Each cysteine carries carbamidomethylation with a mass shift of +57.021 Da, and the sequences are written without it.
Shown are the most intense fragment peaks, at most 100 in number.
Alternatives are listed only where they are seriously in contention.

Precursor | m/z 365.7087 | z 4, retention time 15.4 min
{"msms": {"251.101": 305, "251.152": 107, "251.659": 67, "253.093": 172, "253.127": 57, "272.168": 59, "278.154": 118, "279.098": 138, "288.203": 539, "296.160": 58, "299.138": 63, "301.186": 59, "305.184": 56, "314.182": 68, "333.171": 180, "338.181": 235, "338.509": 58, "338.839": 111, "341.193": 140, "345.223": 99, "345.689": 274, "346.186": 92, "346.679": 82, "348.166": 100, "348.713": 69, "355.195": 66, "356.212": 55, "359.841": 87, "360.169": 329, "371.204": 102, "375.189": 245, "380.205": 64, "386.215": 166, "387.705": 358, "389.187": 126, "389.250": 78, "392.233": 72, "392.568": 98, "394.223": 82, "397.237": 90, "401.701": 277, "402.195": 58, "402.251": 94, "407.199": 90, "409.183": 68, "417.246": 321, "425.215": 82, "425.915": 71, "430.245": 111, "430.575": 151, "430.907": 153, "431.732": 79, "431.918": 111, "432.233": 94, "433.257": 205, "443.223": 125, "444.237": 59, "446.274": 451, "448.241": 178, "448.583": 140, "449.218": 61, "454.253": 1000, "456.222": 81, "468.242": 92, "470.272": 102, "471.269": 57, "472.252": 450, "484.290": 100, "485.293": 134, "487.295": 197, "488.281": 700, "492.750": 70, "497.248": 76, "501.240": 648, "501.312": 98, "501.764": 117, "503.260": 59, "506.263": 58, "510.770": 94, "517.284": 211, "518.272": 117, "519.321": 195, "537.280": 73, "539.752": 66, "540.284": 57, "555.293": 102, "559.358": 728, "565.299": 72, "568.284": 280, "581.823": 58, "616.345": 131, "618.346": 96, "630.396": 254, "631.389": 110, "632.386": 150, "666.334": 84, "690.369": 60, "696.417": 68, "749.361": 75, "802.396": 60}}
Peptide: VADRPGAPHLTGLR (secure, 99%)
Chemical formula: C63H106N22O18
Precursor mass error: +0.1 ppm
Bonds covered: 9 of 13
Observed mass: 1458.806 Da
Order not shown by the fragments: R4-A7, L13-R14
Matched peaks: 288.203 = y2, 345.223 = y3, 348.713 = y6^2+, 392.233 = y11^3+, 392.568 = y11^3+ isotope, 397.237 = y7^2+, 425.215 = b4-NH3, 430.575 = y12^3+, 430.907 = y12^3+ isotope, 446.274 = y4, 454.253 = y13^3+, 559.358 = y5, 696.417 = y6

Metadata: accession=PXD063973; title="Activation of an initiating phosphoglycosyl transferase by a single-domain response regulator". Biological source: Myxococcus xanthus DK 1622. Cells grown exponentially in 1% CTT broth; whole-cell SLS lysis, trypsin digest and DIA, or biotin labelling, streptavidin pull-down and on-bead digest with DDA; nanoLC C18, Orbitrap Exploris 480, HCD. The sample: strain: DK1622 background; material: cells. The peptides come from proteins digested with trypsin. How were the spectra acquired? On Orbitrap Exploris 480, using HCD.